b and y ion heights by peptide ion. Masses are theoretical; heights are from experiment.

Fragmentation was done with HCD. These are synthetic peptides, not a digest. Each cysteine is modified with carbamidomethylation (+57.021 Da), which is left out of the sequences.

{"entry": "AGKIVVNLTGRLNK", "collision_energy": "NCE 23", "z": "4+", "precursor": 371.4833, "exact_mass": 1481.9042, "peak_list": [
  {"mz": 129.066, "RelativeIntensity": 3, "ann": "b2"},
  {"mz": 147.113, "RelativeIntensity": 23, "ann": "y1"},
  {"mz": 235.160, "RelativeIntensity": 2, "ann": "b5^2"},
  {"mz": 257.161, "RelativeIntensity": 7, "ann": "b3"},
  {"mz": 261.156, "RelativeIntensity": 2, "ann": "y2"},
  {"mz": 284.694, "RelativeIntensity": 2, "ann": "b6^2"},
  {"mz": 294.185, "RelativeIntensity": 10, "ann": "y5^2"},
  {"mz": 305.851, "RelativeIntensity": 2, "ann": "y8^3"},
  {"mz": 341.716, "RelativeIntensity": 5, "ann": "b7^2"},
  {"mz": 344.709, "RelativeIntensity": 63, "ann": "y6^2"},
  {"mz": 370.245, "RelativeIntensity": 16, "ann": "b4"},
  {"mz": 374.240, "RelativeIntensity": 3, "ann": "y3"},
  {"mz": 401.251, "RelativeIntensity": 60, "ann": "y7^2"},
  {"mz": 452.289, "RelativeIntensity": 6, "ann": "y12^3"},
  {"mz": 458.272, "RelativeIntensity": 100, "ann": "y8^2"},
  {"mz": 469.313, "RelativeIntensity": 94, "ann": "b5"},
  {"mz": 471.296, "RelativeIntensity": 28, "ann": "y13^3"},
  {"mz": 507.806, "RelativeIntensity": 23, "ann": "y9^2"},
  {"mz": 557.341, "RelativeIntensity": 12, "ann": "y10^2"},
  {"mz": 568.382, "RelativeIntensity": 14, "ann": "b6"},
  {"mz": 587.362, "RelativeIntensity": 16, "ann": "y5"},
  {"mz": 613.883, "RelativeIntensity": 19, "ann": "y11^2"},
  {"mz": 682.425, "RelativeIntensity": 6, "ann": "b7"},
  {"mz": 688.410, "RelativeIntensity": 37, "ann": "y6"},
  {"mz": 801.494, "RelativeIntensity": 3, "ann": "y7"},
  {"mz": 915.537, "RelativeIntensity": 2, "ann": "y8"}
]}

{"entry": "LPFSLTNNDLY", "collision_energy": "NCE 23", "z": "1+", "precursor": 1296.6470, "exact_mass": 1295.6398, "peak_list": [
  {"mz": 358.213, "RelativeIntensity": 1, "ann": "b3"},
  {"mz": 445.245, "RelativeIntensity": 6, "ann": "b4"},
  {"mz": 558.329, "RelativeIntensity": 13, "ann": "b5"},
  {"mz": 638.278, "RelativeIntensity": 3, "ann": "y5"},
  {"mz": 659.376, "RelativeIntensity": 24, "ann": "b6"},
  {"mz": 739.326, "RelativeIntensity": 19, "ann": "y6"},
  {"mz": 773.419, "RelativeIntensity": 17, "ann": "b7"},
  {"mz": 852.410, "RelativeIntensity": 12, "ann": "y7"},
  {"mz": 887.462, "RelativeIntensity": 23, "ann": "b8"},
  {"mz": 939.442, "RelativeIntensity": 17, "ann": "y8"},
  {"mz": 1002.489, "RelativeIntensity": 67, "ann": "b9"},
  {"mz": 1086.510, "RelativeIntensity": 8, "ann": "y9"},
  {"mz": 1115.573, "RelativeIntensity": 100, "ann": "b10"},
  {"mz": 1183.563, "RelativeIntensity": 13, "ann": "y10"}
]}

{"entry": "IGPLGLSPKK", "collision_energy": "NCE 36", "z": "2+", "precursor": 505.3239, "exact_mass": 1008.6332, "peak_list": [
  {"mz": 147.113, "RelativeIntensity": 15, "ann": "y1"},
  {"mz": 171.113, "RelativeIntensity": 8, "ann": "b2"},
  {"mz": 268.166, "RelativeIntensity": 20, "ann": "b3"},
  {"mz": 275.208, "RelativeIntensity": 6, "ann": "y2"},
  {"mz": 371.745, "RelativeIntensity": 3, "ann": "y7^2"},
  {"mz": 372.261, "RelativeIntensity": 43, "ann": "y3"},
  {"mz": 381.250, "RelativeIntensity": 3, "ann": "b4"},
  {"mz": 420.271, "RelativeIntensity": 41, "ann": "y8^2"},
  {"mz": 432.271, "RelativeIntensity": 1, "ann": "b9^2"},
  {"mz": 438.271, "RelativeIntensity": 3, "ann": "b5"},
  {"mz": 448.782, "RelativeIntensity": 16, "ann": "y9^2"},
  {"mz": 459.293, "RelativeIntensity": 25, "ann": "y4"},
  {"mz": 551.355, "RelativeIntensity": 1, "ann": "b6"},
  {"mz": 572.377, "RelativeIntensity": 8, "ann": "y5"},
  {"mz": 629.398, "RelativeIntensity": 100, "ann": "y6"},
  {"mz": 742.482, "RelativeIntensity": 46, "ann": "y7"},
  {"mz": 839.535, "RelativeIntensity": 15, "ann": "y8"},
  {"mz": 896.556, "RelativeIntensity": 42, "ann": "y9"}
]}

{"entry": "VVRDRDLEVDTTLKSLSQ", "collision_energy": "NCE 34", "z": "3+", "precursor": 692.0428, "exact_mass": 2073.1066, "peak_list": [
  {"mz": 147.076, "RelativeIntensity": 38, "ann": "y1"},
  {"mz": 199.144, "RelativeIntensity": 2, "ann": "b2"},
  {"mz": 234.108, "RelativeIntensity": 62, "ann": "y2"},
  {"mz": 313.690, "RelativeIntensity": 3, "ann": "b5^2"},
  {"mz": 347.193, "RelativeIntensity": 3, "ann": "y3"},
  {"mz": 355.245, "RelativeIntensity": 2, "ann": "b3"},
  {"mz": 371.204, "RelativeIntensity": 33, "ann": "b6^2"},
  {"mz": 427.746, "RelativeIntensity": 2, "ann": "b7^2"},
  {"mz": 434.225, "RelativeIntensity": 3, "ann": "y4"},
  {"mz": 470.272, "RelativeIntensity": 14, "ann": "b4"},
  {"mz": 492.267, "RelativeIntensity": 16, "ann": "b8^2"},
  {"mz": 541.801, "RelativeIntensity": 6, "ann": "b9^2"},
  {"mz": 562.320, "RelativeIntensity": 8, "ann": "y5"},
  {"mz": 599.315, "RelativeIntensity": 100, "ann": "b10^2"},
  {"mz": 626.373, "RelativeIntensity": 3, "ann": "b5"},
  {"mz": 649.839, "RelativeIntensity": 13, "ann": "b11^2"},
  {"mz": 675.404, "RelativeIntensity": 3, "ann": "y6"},
  {"mz": 700.362, "RelativeIntensity": 54, "ann": "b12^2"},
  {"mz": 741.400, "RelativeIntensity": 8, "ann": "b6"},
  {"mz": 756.904, "RelativeIntensity": 62, "ann": "b13^2"},
  {"mz": 820.952, "RelativeIntensity": 55, "ann": "b14^2"},
  {"mz": 864.468, "RelativeIntensity": 17, "ann": "b15^2"},
  {"mz": 877.499, "RelativeIntensity": 4, "ann": "y8"},
  {"mz": 921.010, "RelativeIntensity": 8, "ann": "b16^2"},
  {"mz": 938.492, "RelativeIntensity": 1, "ann": "y16^2"},
  {"mz": 964.526, "RelativeIntensity": 3, "ann": "b17^2"},
  {"mz": 983.527, "RelativeIntensity": 1, "ann": "b8"},
  {"mz": 992.526, "RelativeIntensity": 1, "ann": "y9"},
  {"mz": 1197.622, "RelativeIntensity": 4, "ann": "b10"},
  {"mz": 1512.802, "RelativeIntensity": 2, "ann": "b13"}
]}